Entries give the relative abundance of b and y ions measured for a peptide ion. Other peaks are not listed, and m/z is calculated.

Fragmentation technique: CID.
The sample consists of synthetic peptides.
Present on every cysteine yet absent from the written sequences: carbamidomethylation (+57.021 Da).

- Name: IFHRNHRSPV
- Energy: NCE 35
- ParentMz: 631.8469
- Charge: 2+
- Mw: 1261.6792
215.139 | 213 "y2"; 261.160 | 15 "b2"; 302.171 | 112 "y3"; 398.219 | 224 "b3"; 403.214 | 72 "b6^2"
433.241 | 132 "y7^2"; 458.272 | 236 "y4"; 481.265 | 999 "b7^2"; 501.771 | 413 "y8^2"; 524.781 | 578 "b8^2"
554.320 | 485 "b4"; 573.307 | 705 "b9^2"; 575.305 | 213 "y9^2"; 595.331 | 371 "y5"; 668.363 | 262 "b5"
709.374 | 578 "y6"; 805.422 | 354 "b6"; 865.475 | 53 "y7"; 961.523 | 23 "b7"; 1048.555 | 8 "b8"

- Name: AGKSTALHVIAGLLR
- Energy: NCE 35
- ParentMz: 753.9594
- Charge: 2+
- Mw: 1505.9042
257.161 | 17 "b3"; 288.203 | 28 "y2"; 344.193 | 43 "b4"; 371.253 | 6 "y7^2"; 401.287 | 53 "y3"
439.782 | 37 "y8^2"; 445.241 | 63 "b5"; 458.309 | 145 "y4"; 489.790 | 5 "b10^2"; 496.324 | 12 "y9^2"
516.278 | 144 "b6"; 525.309 | 14 "b11^2"; 529.346 | 238 "y5"; 531.843 | 8 "y10^2"; 582.367 | 23 "y11^2"
610.362 | 23 "b13^2"; 625.883 | 224 "y12^2"; 629.362 | 237 "b7"; 642.430 | 436 "y6"; 689.930 | 195 "y13^2"
718.441 | 73 "y14^2"; 741.498 | 384 "y7"; 766.421 | 172 "b8"; 865.489 | 326 "b9"; 878.557 | 999 "y8"
978.573 | 189 "b10"; 991.641 | 507 "y9"; 1049.610 | 135 "b11"; 1062.678 | 258 "y10"; 1106.632 | 23 "b12"
1163.726 | 213 "y11"; 1219.716 | 37 "b13"; 1250.758 | 200 "y12"; 1332.800 | 80 "b14"

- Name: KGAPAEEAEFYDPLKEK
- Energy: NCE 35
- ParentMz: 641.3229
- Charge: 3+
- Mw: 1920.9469
186.124 | 3 "b2"; 213.129 | 6 "b5^2"; 257.161 | 15 "b3"; 259.171 | 11 "y4^2"; 276.155 | 30 "y2"
277.650 | 13 "b6^2"; 307.697 | 167 "y5^2"; 342.172 | 10 "b7^2"; 354.214 | 6 "b4"; 365.211 | 24 "y6^2"
404.250 | 40 "y3"; 425.251 | 20 "b5"; 442.211 | 24 "b9^2"; 446.742 | 44 "y7^2"; 515.746 | 26 "b10^2"
517.334 | 27 "y4"; 520.277 | 117 "y8^2"; 554.293 | 61 "b6"; 584.798 | 34 "y9^2"; 597.277 | 40 "b11^2"
614.387 | 409 "y5"; 620.316 | 124 "y10^2"; 654.791 | 8 "b12^2"; 683.336 | 100 "b7"; 684.838 | 59 "y11^2"
703.317 | 16 "b13^2"; 729.414 | 188 "y6"; 749.359 | 20 "y12^2"; 754.373 | 87 "b8"; 759.859 | 22 "b14^2"
784.878 | 22 "y13^2"; 823.907 | 13 "b15^2"; 833.404 | 362 "y14^2"; 868.923 | 64 "y15^2"; 883.416 | 251 "b9"
888.428 | 105 "b16^2"; 892.477 | 228 "y7"; 897.433 | 999 "y16^2"; 1030.484 | 102 "b10"; 1039.546 | 124 "y8"
1168.589 | 32 "y9"; 1193.547 | 18 "b11"; 1239.626 | 13 "y10"; 1308.574 | 88 "b12"; 1368.668 | 5 "y11"
1405.627 | 1 "b13"; 1497.711 | 1 "y12"; 1518.711 | 9 "b14"; 1568.748 | 1 "y13"; 1665.801 | 1 "y14"

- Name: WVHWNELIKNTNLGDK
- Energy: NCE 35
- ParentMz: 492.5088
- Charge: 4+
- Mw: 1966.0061
147.113 | 49 "y1"; 160.084 | 13 "y3^2"; 212.111 | 12 "b3^2"; 216.626 | 65 "y4^2"; 262.140 | 36 "y2"
273.648 | 12 "y5^2"; 286.155 | 48 "b2"; 297.163 | 5 "y8^3"; 305.150 | 17 "b4^2"; 319.161 | 772 "y3"
324.172 | 29 "y6^2"; 334.857 | 69 "y9^3"; 362.172 | 87 "b5^2"; 372.552 | 199 "y10^3"; 381.193 | 30 "y7^2"
415.566 | 59 "y11^3"; 423.214 | 116 "b3"; 426.693 | 572 "b6^2"; 432.245 | 543 "y4"; 445.241 | 465 "y8^2"
474.582 | 361 "b11^3"; 483.235 | 342 "b7^2"; 501.783 | 999 "y9^2"; 515.607 | 157 "y13^3"; 539.777 | 42 "b8^2"
546.288 | 75 "y5"; 550.291 | 226 "b13^3"; 558.325 | 616 "y10^2"; 561.293 | 505 "y14^3"; 569.298 | 34 "b14^3"
594.316 | 653 "y15^3"; 607.641 | 452 "b15^3"; 609.293 | 56 "b4"; 622.846 | 251 "y11^2"; 647.336 | 59 "y6"
660.846 | 52 "b10^2"; 679.867 | 87 "y12^2"; 711.370 | 157 "b11^2"; 723.336 | 52 "b5"; 761.379 | 301 "y7"
768.391 | 651 "b12^2"; 772.907 | 70 "y13^2"; 824.933 | 4 "b13^2"; 841.436 | 6 "y14^2"; 852.379 | 178 "b6"
853.444 | 130 "b14^2"; 889.474 | 20 "y8"; 965.463 | 52 "b7"; 1002.558 | 4 "y9"; 1078.547 | 24 "b8"
1206.642 | 1 "b9"